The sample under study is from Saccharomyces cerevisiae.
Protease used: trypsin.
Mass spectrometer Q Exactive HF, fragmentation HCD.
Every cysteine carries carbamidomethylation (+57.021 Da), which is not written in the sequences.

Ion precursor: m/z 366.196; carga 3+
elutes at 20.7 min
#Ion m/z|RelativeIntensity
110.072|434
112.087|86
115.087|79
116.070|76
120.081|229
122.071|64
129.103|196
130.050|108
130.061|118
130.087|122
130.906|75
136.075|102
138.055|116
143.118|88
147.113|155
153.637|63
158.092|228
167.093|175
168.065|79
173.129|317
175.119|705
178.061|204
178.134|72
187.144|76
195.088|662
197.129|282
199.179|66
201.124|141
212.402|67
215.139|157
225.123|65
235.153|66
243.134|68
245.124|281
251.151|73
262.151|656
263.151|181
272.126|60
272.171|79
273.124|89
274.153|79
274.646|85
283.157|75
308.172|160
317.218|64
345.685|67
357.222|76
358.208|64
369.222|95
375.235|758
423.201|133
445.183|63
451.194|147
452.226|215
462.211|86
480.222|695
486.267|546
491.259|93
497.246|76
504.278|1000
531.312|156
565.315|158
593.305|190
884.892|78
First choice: GHLDGIELSR
Estimated confidence: 99%
PTMs: none
Intensity explained: 66%
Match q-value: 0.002
From protein: ATP synthase subunit alpha, mitochondrial (ATP1, P07251)
Neutral mass: 1095.566 Da
Termini: one end was not made by the enzyme
Order taken from the database: G1-H2
Annotation:
  175.119 y1+
  262.151 y2+
  375.235 y3+
  504.278 y4+
  195.088 b2+
  308.172 b3+
  423.201 b4+
  480.222 b5+
  593.305 b6+
  158.092 y1-NH3+
  245.124 y2-NH3+
  357.222 y3-H2O+
  358.208 y3-NH3+
  486.267 y4-H2O+
  462.211 b5-H2O+
  167.093 a2+
  452.226 a5+
  173.129 int. LS-CO
  201.124 int. LS
  215.139 int. IE-CO
  225.123 int. IE-H2O
  243.134 int. IE
  251.151 int. HL
  110.072 immonium H
  112.087 immonium R-NH3